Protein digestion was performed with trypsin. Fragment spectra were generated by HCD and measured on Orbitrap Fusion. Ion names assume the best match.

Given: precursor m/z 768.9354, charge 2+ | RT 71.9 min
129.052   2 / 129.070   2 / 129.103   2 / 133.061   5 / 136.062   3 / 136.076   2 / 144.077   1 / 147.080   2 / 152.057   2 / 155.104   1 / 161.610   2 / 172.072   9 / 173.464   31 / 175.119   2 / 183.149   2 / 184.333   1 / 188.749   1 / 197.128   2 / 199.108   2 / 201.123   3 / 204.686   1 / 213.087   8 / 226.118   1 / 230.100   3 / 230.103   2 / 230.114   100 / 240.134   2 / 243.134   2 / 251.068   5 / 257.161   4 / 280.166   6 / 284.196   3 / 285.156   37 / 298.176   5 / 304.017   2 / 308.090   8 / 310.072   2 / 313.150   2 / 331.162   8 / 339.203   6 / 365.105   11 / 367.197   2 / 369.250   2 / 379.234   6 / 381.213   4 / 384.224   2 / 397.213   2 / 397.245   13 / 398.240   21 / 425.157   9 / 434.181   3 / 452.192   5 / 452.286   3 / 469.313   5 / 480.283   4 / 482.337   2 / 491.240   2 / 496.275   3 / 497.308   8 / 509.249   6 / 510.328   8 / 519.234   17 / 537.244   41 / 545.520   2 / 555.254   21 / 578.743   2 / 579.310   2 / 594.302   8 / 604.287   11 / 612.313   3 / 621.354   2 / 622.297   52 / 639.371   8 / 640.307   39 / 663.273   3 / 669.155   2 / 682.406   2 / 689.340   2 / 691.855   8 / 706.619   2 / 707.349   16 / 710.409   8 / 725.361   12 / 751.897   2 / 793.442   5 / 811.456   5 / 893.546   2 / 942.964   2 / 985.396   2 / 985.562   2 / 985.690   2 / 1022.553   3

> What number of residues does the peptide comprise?
15 residues.

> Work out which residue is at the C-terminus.
That is asparagine (N).

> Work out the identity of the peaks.
133.061 y1; 230.114 y2; 331.162 y3; 172.072 b2; 285.156 b3; 398.240 b4; 497.308 b5; 893.546 b9; 213.087 y2-NH3; 313.150 y3-H2O; 1022.553 y10-H2O; 381.213 b4-NH3; 480.283 b5-NH3; 144.077 a2; 257.161 a3; 469.313 a5; 280.166 internal PVT-H2O; 284.196 internal GIL; 298.176 internal PVT; 397.245 internal VPVT; 510.328 internal PVTVI; 639.371 internal PVTVIE

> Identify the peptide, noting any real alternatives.
1. NGILVPVTVIEATPN (99%)

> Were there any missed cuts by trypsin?
None.

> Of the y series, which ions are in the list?
y1, y2 and y3.